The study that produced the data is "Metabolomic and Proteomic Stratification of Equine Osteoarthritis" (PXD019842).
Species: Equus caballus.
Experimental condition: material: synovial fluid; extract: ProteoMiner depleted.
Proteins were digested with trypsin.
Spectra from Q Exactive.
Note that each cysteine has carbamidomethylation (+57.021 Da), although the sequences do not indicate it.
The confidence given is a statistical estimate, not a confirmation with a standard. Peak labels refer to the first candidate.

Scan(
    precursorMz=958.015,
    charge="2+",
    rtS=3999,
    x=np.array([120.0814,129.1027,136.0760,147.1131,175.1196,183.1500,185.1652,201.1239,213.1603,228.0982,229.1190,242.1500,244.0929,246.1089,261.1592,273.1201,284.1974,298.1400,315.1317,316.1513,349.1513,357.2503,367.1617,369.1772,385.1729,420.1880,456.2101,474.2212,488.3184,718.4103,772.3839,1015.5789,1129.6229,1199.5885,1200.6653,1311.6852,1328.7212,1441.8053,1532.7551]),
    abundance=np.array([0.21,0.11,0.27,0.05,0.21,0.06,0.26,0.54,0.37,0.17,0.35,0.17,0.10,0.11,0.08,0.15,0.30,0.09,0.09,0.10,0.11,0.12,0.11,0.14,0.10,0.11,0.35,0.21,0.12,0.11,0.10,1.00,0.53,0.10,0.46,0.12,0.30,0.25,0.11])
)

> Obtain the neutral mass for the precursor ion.
Computed: 1914.015 Da. Method: (m/z − 1.00728) × 2.

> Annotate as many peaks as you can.
y1 +R 175.12; y4 +LSL 488.32; y6 +TE 718.41; y9 +PSL 1015.58; y10 +N 1129.62; y11 +A 1200.67; y12 +Q 1328.72; y13 +L 1441.81; b2 +DI 229.12; b3 +S 316.15; b5 +SA 474.22; y12-NH3 1311.69; b3-H2O 298.14; b4-H2O 385.17; b5-H2O 456.21; a2 201.12; int(SSA-H2O) 228.10; int(LQ) 242.15; int(SSA) 246.11

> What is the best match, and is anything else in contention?
DISSALQANPSLTELSLR (confident)

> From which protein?
Ribonuclease inhibitor (RNH1, A0A3Q2GW51), residues 269 to 286.

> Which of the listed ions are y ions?
y1, y4, y6, y9, y10, y11, y12 and y13.

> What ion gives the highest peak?
Identity of m/z 1015.5789: y9 - the last 9 residues (PSLTELSLR), charge 1+.

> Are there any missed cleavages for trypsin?
None were missed.